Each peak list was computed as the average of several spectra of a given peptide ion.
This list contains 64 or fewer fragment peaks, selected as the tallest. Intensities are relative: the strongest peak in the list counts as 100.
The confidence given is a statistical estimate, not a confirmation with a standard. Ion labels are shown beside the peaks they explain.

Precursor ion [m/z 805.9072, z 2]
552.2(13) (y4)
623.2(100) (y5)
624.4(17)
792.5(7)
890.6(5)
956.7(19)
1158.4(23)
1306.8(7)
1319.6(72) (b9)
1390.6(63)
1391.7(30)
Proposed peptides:
* [iTRAQ8plex]-NLDELVAEMC[Carbamidomethyl]L [0.90]
Cleavages seen: 3 of 10
Protein match: Flavonol 7-O-rhamnosyltransferase (UGT89C1, Q9LNE6)
Protein positions: 425-435
Taxon: Arabidopsis thaliana
Order not shown by the fragments: N1-V6, E8-M9, C10-L11

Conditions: Sample source (organism): Arabidopsis thaliana. The peptide ions were fragmented by CID. Fragment tolerance: 0.5 m/z.